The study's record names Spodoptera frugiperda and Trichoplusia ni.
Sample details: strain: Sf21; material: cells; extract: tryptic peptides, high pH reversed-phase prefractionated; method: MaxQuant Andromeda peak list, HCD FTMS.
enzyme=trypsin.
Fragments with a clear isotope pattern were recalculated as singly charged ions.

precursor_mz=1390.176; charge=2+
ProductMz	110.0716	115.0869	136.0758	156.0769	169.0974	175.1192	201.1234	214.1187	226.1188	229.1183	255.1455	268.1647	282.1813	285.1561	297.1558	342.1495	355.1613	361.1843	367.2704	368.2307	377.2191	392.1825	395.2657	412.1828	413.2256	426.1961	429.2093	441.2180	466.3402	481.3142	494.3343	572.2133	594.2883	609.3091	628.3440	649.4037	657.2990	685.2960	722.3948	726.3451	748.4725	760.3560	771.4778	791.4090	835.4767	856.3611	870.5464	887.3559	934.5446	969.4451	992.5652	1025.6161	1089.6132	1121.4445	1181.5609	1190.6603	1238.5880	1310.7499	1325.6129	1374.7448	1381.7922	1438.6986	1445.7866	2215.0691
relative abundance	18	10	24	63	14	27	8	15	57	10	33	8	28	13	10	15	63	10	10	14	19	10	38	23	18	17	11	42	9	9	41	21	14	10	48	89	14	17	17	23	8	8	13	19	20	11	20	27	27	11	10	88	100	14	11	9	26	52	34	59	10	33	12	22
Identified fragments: 156.0769 -> y(1) +H; 255.1455 -> y(2) +V; 368.2307 -> y(3) +L; 481.3142 -> y(4) +L; 649.4037 -> y(6) +PA; 748.4725 -> y(7) +V; 992.5652 -> y(9) +PM(ox); 1089.6132 -> y(10) +P; 1190.6603 -> y(11) +T; 1374.7448 -> y(13) +PS; 1445.7866 -> y(14) +A; 214.1187 -> b(2) +VN; 285.1561 -> b(3) +A; 856.3611 -> b(8); 969.4451 -> b(9) +I; 1025.6161 -> y(10)-CH4SO; 1310.7499 -> y(13)-CH4SO; 1381.7922 -> y(14)-CH4SO; 268.1647 -> int. VPA; 282.1813 -> int. PAL; 297.1558 -> int. APQ; 342.1495 -> int. PPM(ox); 355.1613 -> int. PQE; 395.2657 -> int. PALL; 412.1828 -> int. PQEG; 426.1961 -> int. APQE; 441.2180 -> int. PPM(ox)V; 494.3343 -> int. PALLV; 572.2133 -> int. PQEGC(cam); 609.3091 -> int. PPM(ox)VPA; 685.2960 -> int. PQEGC(cam)I; 110.0716 -> imm H; 136.0758 -> imm Y
Candidate: VNAPQEGC(cam)ISDYAPSTPPM(ox)VPALLVH
Reliability: confident
Other contenders: none
Mods: carbamidomethylation on C8 and oxidation on M19
Monoisotopic mass: 2778.3357 Da
Intensity explained: 62%
Protein's organism: Spodoptera frugiperda
Termini: one end was not made by the enzyme